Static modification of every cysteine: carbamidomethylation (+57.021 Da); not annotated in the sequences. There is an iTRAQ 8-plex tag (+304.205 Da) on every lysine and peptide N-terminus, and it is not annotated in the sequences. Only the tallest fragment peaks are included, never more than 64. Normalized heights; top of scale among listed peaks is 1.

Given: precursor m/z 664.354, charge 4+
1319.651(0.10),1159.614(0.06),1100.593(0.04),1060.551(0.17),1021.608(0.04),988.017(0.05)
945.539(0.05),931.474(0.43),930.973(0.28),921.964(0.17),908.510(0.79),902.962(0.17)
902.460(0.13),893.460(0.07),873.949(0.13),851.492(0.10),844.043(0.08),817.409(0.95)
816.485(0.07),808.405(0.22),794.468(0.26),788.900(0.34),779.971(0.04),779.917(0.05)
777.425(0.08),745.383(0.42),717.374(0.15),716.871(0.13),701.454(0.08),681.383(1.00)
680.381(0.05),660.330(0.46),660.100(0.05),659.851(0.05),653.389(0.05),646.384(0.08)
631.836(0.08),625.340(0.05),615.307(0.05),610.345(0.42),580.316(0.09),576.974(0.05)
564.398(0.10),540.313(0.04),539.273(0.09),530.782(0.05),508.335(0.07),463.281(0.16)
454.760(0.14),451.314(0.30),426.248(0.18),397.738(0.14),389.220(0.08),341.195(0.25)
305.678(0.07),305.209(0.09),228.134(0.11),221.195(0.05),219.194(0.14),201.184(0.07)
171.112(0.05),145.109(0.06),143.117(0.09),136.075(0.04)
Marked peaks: 451.31 y_1+ +K, 564.40 y_2+ +L, 701.45 y_3+ +H, 816.49 y_4+ +D, 945.54 y_5+ +E, 1060.55 y_6+ +D, 530.78 y_6++, 1159.61 y_7+ +V, 580.32 y_7++, 1319.65 y_8+ +C, 660.33 y_8++, 716.87 y_9++ +I, 745.38 y_10++ +G, 788.90 y_11++ +S, 817.41 y_12++ +G, 873.95 y_13++ +L, 902.46 y_14++ +G, 930.97 y_15++ +G, 463.28 b_2+ +SA, 610.35 b_3+ +F, 681.38 b_4+ +A, 794.47 b_5+ +L, 851.49 b_6+ +G, 908.51 b_7+ +G, 1021.61 b_8+ +L, 808.41 y_12-H2O++, 893.46 y_14-H2O++, 921.96 y_15-H2O++, 653.39 a_4+, 659.85 p-H2O++++, 660.10 p-NH3++++, 143.12 internal LG-CO, 171.11 internal LG, 228.13 internal LGG, 389.22 internal FALG, 305.21 tag ion, 717.37 y_9++ 13C, 902.96 y_14++ 13C, 931.47 y_15++ 13C
Proposed peptide: SAFALGGLGSGICVDEDHLK
Est. probability: 0.99
Modified residues: only the fixed ones
Elemental formula: C102[13C]14H188N30[15N]2O36S
Calculated monoisotopic mass: 2653.3995 Da
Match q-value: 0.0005
Source protein: Carbamoyl phosphate synthase arginine-specific large chain (PHATRDRAFT_24195, B7GEG8)
Residues: 542-561
Organism: Phaeodactylum tricornutum
Observed mass: 2653.387 Da

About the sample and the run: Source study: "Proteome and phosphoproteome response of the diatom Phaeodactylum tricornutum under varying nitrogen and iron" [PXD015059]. Organism of origin: Phaeodactylum tricornutum. Protease used: trypsin. Acquisition instrument: LTQ Orbitrap Velos.